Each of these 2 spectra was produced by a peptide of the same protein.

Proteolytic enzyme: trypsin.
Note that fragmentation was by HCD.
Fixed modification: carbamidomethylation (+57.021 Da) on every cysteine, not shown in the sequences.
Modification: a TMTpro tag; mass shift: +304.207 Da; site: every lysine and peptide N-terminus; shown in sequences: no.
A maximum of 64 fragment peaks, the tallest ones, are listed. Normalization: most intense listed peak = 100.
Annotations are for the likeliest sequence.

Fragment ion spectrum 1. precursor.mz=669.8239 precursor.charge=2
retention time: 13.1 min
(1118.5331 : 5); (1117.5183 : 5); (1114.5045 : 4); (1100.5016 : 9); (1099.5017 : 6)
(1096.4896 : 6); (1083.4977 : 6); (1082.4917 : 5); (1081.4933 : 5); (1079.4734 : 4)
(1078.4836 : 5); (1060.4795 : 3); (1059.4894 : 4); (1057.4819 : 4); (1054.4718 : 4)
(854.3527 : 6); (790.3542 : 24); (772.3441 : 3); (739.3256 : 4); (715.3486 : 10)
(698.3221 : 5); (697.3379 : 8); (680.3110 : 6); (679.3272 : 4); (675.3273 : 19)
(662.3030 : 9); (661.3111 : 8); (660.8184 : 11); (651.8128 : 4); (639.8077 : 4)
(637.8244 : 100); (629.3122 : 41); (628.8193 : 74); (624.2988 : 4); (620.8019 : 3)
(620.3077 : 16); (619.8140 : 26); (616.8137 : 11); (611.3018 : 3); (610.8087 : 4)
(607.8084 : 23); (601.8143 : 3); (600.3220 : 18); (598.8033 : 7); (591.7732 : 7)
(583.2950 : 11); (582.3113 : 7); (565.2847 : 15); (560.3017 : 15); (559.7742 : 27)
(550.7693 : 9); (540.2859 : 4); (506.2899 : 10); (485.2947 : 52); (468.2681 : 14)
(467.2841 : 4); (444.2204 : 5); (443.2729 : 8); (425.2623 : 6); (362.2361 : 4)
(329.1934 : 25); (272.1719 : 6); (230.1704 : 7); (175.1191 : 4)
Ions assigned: 637.8244 = precursor-64^2+, 485.2947 = y4, 329.1934 = y3, 790.3542 = b5-64, 675.3273 = b4-64, 600.3220 = y5, 560.3017 = b3-64, 468.2681 = y4-17, 660.8184 = precursor-18^2+, 583.2950 = y5-17, 715.3486 = y6, 661.3111 = precursor-17^2+, 697.3379 = y6-18, 582.3113 = y5-18, 854.3527 = b5, 272.1719 = y2, 698.3221 = y6-17, 739.3256 = b4, 175.1191 = y1, 362.2361 = b1, 467.2841 = y4-18, 624.2988 = b3
ID: GM(+15.99)DDDRGPR [99%]

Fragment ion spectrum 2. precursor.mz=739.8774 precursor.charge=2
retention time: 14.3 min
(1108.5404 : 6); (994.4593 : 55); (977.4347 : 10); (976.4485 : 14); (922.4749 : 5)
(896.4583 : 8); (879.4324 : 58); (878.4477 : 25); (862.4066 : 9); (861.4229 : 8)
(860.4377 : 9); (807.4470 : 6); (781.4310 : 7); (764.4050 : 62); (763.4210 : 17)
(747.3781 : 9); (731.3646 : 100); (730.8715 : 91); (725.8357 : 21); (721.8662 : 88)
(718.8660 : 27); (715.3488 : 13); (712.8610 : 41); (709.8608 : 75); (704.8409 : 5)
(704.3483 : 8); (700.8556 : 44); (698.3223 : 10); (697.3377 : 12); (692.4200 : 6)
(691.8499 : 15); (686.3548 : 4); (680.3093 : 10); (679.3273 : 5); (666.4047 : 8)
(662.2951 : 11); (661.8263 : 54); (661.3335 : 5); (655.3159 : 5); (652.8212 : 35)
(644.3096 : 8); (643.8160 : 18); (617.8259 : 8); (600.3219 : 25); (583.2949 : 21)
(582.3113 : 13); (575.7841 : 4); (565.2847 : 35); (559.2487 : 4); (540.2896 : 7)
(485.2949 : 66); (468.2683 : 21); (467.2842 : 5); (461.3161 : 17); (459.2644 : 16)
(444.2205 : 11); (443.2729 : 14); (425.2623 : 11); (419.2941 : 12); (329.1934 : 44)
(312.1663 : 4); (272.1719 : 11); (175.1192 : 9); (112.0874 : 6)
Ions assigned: 731.3646 = precursor-17^2+, 730.8715 = precursor-18^2+, 485.2949 = y4, 764.4050 = b4, 879.4324 = b5, 994.4593 = b6, 329.1934 = y3, 652.8212 = b9^2+, 600.3219 = y5, 583.2949 = y5-17, 468.2683 = y4-17, 643.8160 = b9-18^2+, 461.3161 = b1, 976.4485 = b6-18, 715.3488 = y6, 582.3113 = y5-18, 697.3377 = y6-18, 272.1719 = y2, 698.3223 = y6-17, 977.4347 = b6-17, 747.3781 = b4-17, 862.4066 = b5-17, 175.1192 = y1, 644.3096 = b9-17^2+, 861.4229 = b5-18, 112.0874 = imm(R-17), 467.2842 = y4-18, 312.1663 = y3-17, 575.7841 = b7^2+
ID: RGMDDDRGPR [99%]

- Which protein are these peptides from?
  Eukaryotic translation initiation factor 3 subunit A (EIF3A, Q14152, Homo sapiens).

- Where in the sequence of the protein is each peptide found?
  RGMDDDRGPR (960-969), GMDDDRGPR (961-969).

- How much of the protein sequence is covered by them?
  Of the 1382 residues in the protein, the peptides cover 10, or 1%.